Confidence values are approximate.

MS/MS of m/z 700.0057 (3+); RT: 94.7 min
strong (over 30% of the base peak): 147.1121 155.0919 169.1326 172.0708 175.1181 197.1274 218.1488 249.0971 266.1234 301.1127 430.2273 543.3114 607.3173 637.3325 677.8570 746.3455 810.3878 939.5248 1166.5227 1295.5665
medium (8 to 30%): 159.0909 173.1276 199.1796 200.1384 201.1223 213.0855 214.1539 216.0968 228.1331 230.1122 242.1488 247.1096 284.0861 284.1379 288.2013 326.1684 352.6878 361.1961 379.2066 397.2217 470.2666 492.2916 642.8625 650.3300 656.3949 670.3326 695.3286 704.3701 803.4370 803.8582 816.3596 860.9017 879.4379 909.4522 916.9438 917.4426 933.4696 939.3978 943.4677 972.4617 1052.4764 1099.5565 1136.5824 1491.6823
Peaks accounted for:
147.1121  y1 +K
695.3286  y5
939.3978  y7 +ED
1052.4764  y8 +L
1166.5227  y9 +N
1295.5665  y10 +E
1491.6823  y12 +PV
746.3455  y12++
803.8582  y13++ +D
916.9438  y15++ +LI
266.1234  b2 +HQ
379.2066  b3 +L
492.2916  b4 +I
607.3173  b5 +D
704.3701  b6 +P
352.6878  b6++
803.4370  b7 +V
972.4617  y16-NH3++
249.0971  b2-NH3
361.1961  b3-H2O
326.1684  internal IDP
917.4426  y15++ 13C
ID: HQLIDPVENLEDRMC(cam)TK (99%)
PTMs: carbamidomethylation on C15
Chemical formula: C87H144N26O30S2
Matched intensity: 39%
Observed mass: 2096.995 Da
Stretches of unproven order: H1-Q2, E11-D12, R13-T16

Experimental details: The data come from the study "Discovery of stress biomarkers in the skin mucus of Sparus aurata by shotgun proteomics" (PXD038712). Material from Sparus aurata was analysed. Sample conditions: material: skin mucus; treatment: hypoxia. Proteolysis was carried out with trypsin. Acquisition was done on Q Exactive.